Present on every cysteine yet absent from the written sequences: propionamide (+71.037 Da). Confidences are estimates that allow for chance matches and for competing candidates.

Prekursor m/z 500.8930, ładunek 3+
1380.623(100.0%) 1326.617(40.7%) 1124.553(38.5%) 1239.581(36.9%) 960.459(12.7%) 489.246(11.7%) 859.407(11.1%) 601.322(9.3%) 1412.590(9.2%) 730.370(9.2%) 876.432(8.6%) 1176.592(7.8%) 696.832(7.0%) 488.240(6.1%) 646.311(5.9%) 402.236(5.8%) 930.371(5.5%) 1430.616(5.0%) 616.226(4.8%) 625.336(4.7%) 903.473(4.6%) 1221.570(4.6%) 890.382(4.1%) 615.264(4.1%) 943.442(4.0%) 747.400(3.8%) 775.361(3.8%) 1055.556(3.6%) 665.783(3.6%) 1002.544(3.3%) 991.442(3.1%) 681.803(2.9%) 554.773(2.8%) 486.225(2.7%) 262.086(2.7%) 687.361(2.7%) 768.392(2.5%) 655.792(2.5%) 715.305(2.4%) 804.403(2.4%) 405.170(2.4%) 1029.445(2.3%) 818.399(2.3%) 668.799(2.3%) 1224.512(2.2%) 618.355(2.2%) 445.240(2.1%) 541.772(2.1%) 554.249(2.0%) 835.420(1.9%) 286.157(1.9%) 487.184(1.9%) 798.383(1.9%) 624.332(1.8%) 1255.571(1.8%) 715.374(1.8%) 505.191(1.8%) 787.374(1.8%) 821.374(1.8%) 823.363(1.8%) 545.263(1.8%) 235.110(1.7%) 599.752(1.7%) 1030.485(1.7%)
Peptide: CSDFTEEICRR [firm]
Calculated monoisotopic mass: 1499.6497 Da
Mass error: +5.0 ppm
Share of listed intensity explained: 44%
Backbone bonds with an ion: 7 of 10
From protein: Isocitrate dehydrogenase [NAD] subunit alpha, mitochondrial (IDH3A, P50213)
Protein positions: 351-361
Precursor neutral mass: 1499.657 Da
Order taken from the database: I8-R11
Peaks accounted for:
1326.62 y10
1124.55 y8
1239.58 y9
960.46 y7-NH3
489.25 y7^2+
859.41 y6-NH3
601.32 y4-NH3
730.37 y5-NH3
876.43 y6
488.24 y3-NH3
1221.57 y9-H2O
747.40 y5
262.09 b2
618.36 y4

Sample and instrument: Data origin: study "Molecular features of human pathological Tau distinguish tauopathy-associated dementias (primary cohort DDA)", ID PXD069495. Sample: Homo sapiens. Sample conditions: material: cerebral cortex; clinical group: chronic traumatic encephalopathy; extract: sarkosyl-insoluble fraction. The proteins had been digested by trypsin. Data acquired on timsTOF Pro.